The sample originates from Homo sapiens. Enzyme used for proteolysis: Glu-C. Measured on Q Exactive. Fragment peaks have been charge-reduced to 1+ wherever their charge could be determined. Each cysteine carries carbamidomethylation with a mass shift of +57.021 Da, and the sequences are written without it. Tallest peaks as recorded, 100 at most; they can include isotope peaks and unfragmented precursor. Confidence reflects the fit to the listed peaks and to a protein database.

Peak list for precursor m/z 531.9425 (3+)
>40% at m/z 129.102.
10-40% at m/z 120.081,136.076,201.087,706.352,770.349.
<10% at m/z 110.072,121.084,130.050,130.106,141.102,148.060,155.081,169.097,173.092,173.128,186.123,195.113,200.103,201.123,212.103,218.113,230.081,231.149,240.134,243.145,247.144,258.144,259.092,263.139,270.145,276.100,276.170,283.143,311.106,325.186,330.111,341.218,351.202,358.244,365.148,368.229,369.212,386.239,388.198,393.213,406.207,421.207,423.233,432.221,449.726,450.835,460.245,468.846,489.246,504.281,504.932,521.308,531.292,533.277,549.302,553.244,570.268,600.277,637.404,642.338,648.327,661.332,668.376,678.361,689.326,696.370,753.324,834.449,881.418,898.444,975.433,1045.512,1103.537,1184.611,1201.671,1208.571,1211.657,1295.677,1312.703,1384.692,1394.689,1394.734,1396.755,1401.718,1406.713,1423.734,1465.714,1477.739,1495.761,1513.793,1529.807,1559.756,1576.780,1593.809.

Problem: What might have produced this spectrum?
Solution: KGTVYFKGGKYM[Oxidation]QA (99%)

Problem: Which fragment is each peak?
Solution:
mz,ion
120.08,Imm-F
136.08,Imm-Y
770.35,y7
201.09,y2-NH3
706.35,y7-CH4SO
240.13,int(GTV-H2O)
1593.81,precursor
696.37,b6
200.10,y2-H2O
1401.72,y13-CH4SO
753.32,y7-NH3
1312.70,b12-CH4SO
834.45,y8-CH4SO
489.25,y13³⁺
258.14,int(GTV)
386.24,b4
549.30,b5
898.44,y8
369.21,b4-NH3
1465.71,y13
668.38,a6
406.21,int(GGKY)
186.12,b2
218.11,y2
421.21,int(GTVY)
521.31,a5
881.42,y8-NH3
169.10,b2-NH3
365.15,y3
1045.51,y9
1211.66,b11-H2O
270.15,b3-NH3
678.36,b6-H2O
358.24,a4
121.08,Imm-F M+1
243.15,int(KGG)
1208.57,y10
368.23,b4-H2O
449.73,y8²⁺